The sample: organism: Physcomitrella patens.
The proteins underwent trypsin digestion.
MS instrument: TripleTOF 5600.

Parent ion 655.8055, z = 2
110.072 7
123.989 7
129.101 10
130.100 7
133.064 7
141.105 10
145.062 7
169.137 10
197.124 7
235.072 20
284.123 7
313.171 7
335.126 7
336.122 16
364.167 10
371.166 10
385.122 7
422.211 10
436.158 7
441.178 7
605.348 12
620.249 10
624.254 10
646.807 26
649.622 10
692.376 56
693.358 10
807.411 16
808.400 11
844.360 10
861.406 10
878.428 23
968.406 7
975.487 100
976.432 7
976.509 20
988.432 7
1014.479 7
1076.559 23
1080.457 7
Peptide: SM[Oxidation]TPADSPVSFR, probability 99%
Mass error: -0.6 ppm | Bond coverage: 6 of 11 | Neutral mass: 1309.596 Da | Cleavage: one end was not made by the enzyme | Order not fixed by the main ion series: S1-M2, P8-R12
Marked peaks: 235.07: b2+, 284.12: int. PAD, 336.12: b3+, 605.35: y5+, 646.81: p-H2O++, 692.38: y6+, 807.41: y7+, 861.41: y8-NH3+, 878.43: y8+, 975.49: y9+